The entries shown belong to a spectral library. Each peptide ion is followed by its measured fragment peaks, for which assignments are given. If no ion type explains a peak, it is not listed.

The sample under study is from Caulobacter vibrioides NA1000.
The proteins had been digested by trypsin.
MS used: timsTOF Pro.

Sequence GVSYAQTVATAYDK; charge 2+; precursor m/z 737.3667
BEGIN PEAKS
• m/z: 389.18; Int: 232 [b4-18]
• m/z: 478.23; Int: 78 [b5]
• m/z: 496.24; Int: 266 [y4]
• m/z: 525.76; Int: 102 [y10-17^2+]
• m/z: 597.29; Int: 523 [y5]
• m/z: 650.32; Int: 334 [y6-18]
• m/z: 668.33; Int: 988 [y6]
• m/z: 689.32; Int: 116 [b7-18]
• m/z: 707.33; Int: 102 [b7]
• m/z: 728.35; Int: 167 [precursor-18^2+]
• m/z: 767.40; Int: 539 [y7]
• m/z: 788.39; Int: 281 [b8-18]
• m/z: 868.44; Int: 1000 [y8]
• m/z: 978.48; Int: 176 [b10]
• m/z: 996.50; Int: 481 [y9]
• m/z: 1067.53; Int: 359 [y10]
• m/z: 1230.61; Int: 191 [y11]
END PEAKS
Certainty: firm, 99%

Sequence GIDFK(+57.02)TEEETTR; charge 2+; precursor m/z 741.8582
BEGIN PEAKS
• m/z: 286.14; Int: 23 [b3]
• m/z: 506.25; Int: 13 [y4]
• m/z: 525.76; Int: 46 [y8^2+]
• m/z: 618.33; Int: 18 [b5]
• m/z: 635.30; Int: 32 [y5]
• m/z: 656.80; Int: 44 [y10^2+]
• m/z: 719.37; Int: 22 [b6]
• m/z: 764.34; Int: 31 [y6]
• m/z: 865.39; Int: 118 [y7]
• m/z: 1197.58; Int: 163 [y9]
• m/z: 1482.71; Int: 1000 [precursor]
END PEAKS
Certainty: good, 90%

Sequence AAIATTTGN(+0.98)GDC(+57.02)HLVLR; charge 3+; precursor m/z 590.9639
BEGIN PEAKS
• m/z: 256.16; Int: 172 [b3]
• m/z: 345.10; Int: 102 [int(GN(+0.98)GD)]
• m/z: 357.21; Int: 90 [int(AIAT)]
• m/z: 369.26; Int: 85 [y3-18]
• m/z: 571.27; Int: 172 [y10^2+]
• m/z: 571.77; Int: 196 [y10^2+ 13C]
• m/z: 749.36; Int: 218 [y14-18^2+]
• m/z: 758.36; Int: 332 [y14^2+]
• m/z: 1084.52; Int: 230 [y9]
• m/z: 1343.63; Int: 795 [y12]
• m/z: 1444.69; Int: 1000 [y13]
END PEAKS
Certainty: good, 90%

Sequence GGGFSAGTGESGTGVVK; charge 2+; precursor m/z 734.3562
BEGIN PEAKS
• m/z: 402.27; Int: 53 [y4]
• m/z: 477.21; Int: 139 [b6]
• m/z: 487.26; Int: 62 [y11-18^2+]
• m/z: 560.34; Int: 85 [y6]
• m/z: 566.28; Int: 75 [y13-18^2+]
• m/z: 617.26; Int: 121 [b8-18]
• m/z: 635.28; Int: 116 [b8]
• m/z: 647.38; Int: 236 [y7]
• m/z: 725.35; Int: 251 [precursor-18^2+]
• m/z: 776.41; Int: 119 [y8]
• m/z: 803.34; Int: 41 [b10-18]
• m/z: 815.42; Int: 43 [y9-18]
• m/z: 833.43; Int: 447 [y9]
• m/z: 908.38; Int: 55 [b11]
• m/z: 934.48; Int: 184 [y10]
• m/z: 973.50; Int: 133 [y11-18]
• m/z: 991.50; Int: 493 [y11]
• m/z: 1062.55; Int: 200 [y12]
• m/z: 1149.58; Int: 273 [y13]
• m/z: 1467.71; Int: 1000 [precursor]
END PEAKS
Certainty: firm, 99%